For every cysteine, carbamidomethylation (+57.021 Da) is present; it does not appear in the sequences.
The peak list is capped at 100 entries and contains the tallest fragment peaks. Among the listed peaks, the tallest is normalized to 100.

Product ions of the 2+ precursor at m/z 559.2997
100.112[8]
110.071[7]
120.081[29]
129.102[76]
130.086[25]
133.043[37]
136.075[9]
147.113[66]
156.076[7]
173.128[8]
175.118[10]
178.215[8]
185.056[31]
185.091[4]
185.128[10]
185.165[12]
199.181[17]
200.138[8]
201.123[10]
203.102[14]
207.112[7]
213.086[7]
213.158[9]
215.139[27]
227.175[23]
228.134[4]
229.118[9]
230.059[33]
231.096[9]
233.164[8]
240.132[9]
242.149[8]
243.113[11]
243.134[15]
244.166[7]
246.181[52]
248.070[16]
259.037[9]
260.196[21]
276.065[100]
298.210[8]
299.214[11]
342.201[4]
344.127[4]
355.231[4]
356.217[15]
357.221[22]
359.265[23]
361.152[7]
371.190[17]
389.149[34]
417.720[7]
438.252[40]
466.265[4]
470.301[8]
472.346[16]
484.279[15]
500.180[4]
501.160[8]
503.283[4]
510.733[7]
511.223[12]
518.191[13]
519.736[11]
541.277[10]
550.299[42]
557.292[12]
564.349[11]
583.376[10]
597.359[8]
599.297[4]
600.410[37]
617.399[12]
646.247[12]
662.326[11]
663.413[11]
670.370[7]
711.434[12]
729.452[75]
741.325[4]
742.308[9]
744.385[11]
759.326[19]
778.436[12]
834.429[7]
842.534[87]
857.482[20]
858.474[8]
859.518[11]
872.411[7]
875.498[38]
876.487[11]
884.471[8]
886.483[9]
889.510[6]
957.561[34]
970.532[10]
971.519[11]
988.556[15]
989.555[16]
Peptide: CDLEQLIVK (confidence 99%)
Chemical formula: C48H84N12O16S
Calculated mass: 1116.5849 Da
Mass error: -0.0 ppm
Backbone bonds with an ion: 8 of 8
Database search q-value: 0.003
Order not fixed by the main ion series: none
Assigned peaks:
129.102  y1-H2O
130.086  y1-NH3
133.043  a1
147.113  y1
185.165  IV-CO internal
199.181  LI-CO internal
201.123  DL-CO internal
213.158  IV internal
215.139  LE-CO internal
227.175  LI internal
229.118  DL internal
242.149  QL internal
243.134  LE internal
246.181  y2
248.070  a2
276.065  b2
355.231  QLI internal
359.265  y3
361.152  a3
371.190  LEQ internal
389.149  b3
472.346  y4
484.279  LEQL internal
500.180  b4-H2O
518.191  b4
550.299  precursor-H2O²⁺
583.376  y5-NH3
600.410  y5
646.247  b5
711.434  y6-H2O
729.452  y6
741.325  b6-H2O
742.308  b6-NH3
759.326  b6
842.534  y7
872.411  b7
957.561  y8

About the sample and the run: Experimental condition: run type: standard; material: synthetic tryptic peptide pool. Mass spectrometer Orbitrap Fusion ETD, fragmentation HCD. No biological sample was used; the peptides were synthesised.